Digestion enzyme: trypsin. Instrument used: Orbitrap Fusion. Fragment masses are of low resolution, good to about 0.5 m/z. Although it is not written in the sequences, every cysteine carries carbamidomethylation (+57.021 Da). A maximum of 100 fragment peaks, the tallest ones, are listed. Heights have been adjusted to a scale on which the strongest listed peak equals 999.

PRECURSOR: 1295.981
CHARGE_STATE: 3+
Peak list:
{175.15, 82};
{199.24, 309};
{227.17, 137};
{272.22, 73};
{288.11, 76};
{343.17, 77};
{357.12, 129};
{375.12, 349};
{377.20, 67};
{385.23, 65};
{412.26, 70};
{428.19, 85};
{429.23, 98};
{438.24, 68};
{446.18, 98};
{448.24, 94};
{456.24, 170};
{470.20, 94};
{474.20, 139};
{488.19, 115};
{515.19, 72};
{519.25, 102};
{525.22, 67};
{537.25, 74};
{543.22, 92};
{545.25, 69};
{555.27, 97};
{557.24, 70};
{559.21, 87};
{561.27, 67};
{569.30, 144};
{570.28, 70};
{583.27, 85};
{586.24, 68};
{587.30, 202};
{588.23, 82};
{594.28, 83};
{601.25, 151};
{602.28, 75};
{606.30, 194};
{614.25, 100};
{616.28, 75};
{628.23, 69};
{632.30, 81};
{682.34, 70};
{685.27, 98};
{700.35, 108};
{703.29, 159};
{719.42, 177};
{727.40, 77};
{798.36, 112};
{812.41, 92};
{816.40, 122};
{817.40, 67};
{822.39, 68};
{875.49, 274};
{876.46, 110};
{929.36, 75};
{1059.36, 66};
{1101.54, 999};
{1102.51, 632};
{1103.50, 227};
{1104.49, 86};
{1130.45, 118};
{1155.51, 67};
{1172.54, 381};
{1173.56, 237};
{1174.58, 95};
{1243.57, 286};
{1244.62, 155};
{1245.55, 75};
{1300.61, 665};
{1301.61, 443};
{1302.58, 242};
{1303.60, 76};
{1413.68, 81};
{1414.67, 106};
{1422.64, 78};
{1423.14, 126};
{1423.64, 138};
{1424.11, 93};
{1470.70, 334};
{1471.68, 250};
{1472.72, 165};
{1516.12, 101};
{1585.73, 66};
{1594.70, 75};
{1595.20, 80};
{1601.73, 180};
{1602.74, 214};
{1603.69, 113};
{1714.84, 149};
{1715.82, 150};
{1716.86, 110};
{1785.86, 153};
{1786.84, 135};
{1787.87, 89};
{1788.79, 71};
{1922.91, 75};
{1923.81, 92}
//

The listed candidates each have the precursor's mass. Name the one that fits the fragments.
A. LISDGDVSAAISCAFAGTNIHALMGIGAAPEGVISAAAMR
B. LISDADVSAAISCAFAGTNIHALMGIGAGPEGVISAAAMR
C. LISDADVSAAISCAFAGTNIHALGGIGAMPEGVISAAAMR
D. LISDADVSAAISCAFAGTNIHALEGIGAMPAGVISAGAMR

The answer is LISDGDVSAAISCAFAGTNIHALMGIGAAPEGVISAAAMR, option A. Count of matched b and y ions: 25 for A, 16 for B, 14 for C and 10 for D.

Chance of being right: 0.99
Explained peaks:
175.15	y1+
377.20	y3+
448.24	y4+
519.25	y5+
606.30	y6+
719.42	y7+
875.49	y9+
438.24	y9++
1101.54	y11+
1172.54	y12+
1243.57	y13+
1300.61	y14+
1413.68	y15+
1470.70	y16+
1601.73	y17+
1714.84	y18+
1785.86	y19+
1922.91	y20+
1423.14	y29++
227.17	b2+
429.23	b4+
601.25	b6+
700.35	b7+
929.36	b10+
288.11	y2-H2O+
1155.51	y12-NH3+
583.27	b6-H2O+
682.34	b7-H2O+
199.24	a2+
602.28	b6+ M+1
876.46	y9+ M+1
1102.51	y11+ M+1
1173.56	y12+ M+1
1244.62	y13+ M+1
1301.61	y14+ M+1
1471.68	y16+ M+1
1602.74	y17+ M+1
1715.82	y18+ M+1
1923.81	y20+ M+1